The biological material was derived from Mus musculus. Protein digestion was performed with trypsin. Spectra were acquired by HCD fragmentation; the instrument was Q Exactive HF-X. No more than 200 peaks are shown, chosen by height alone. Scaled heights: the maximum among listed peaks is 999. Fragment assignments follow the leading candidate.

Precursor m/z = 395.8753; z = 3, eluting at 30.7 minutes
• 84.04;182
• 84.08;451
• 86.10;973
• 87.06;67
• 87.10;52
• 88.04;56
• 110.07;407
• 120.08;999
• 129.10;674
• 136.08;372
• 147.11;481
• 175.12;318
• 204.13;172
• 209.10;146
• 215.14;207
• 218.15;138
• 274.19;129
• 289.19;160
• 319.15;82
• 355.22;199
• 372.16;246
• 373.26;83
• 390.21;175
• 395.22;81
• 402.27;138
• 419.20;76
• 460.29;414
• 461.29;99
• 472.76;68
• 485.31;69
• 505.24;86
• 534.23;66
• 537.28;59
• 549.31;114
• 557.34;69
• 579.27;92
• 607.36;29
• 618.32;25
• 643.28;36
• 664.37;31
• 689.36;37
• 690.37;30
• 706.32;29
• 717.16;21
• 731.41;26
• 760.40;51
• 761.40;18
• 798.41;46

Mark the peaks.
imm. Q-NH3 = 84.04, imm. N = 87.06, imm. H = 110.07, imm. F = 120.08, y1 = 175.12, b2 = 209.10, y2 = 274.19, b3-H2O = 319.15, y3 = 373.26, y4 = 460.29, y4 M+1 = 461.29, b6 = 579.27, y5 = 607.36, y6 = 664.37

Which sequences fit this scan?
HAQANGFSVVR 0.99

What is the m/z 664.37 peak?
You are looking at y6 at m/z 664.37, which corresponds to the last 6 residues (GFSVVR), charge 1+.

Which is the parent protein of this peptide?
Methionine aminopeptidase 1 (Metap1, Q8BP48), residues 279 to 289; number of other genes with the same peptide: 1.

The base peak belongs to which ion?
The peak at m/z 120.08 is the ion imm. F, which here means the immonium ion of phenylalanine.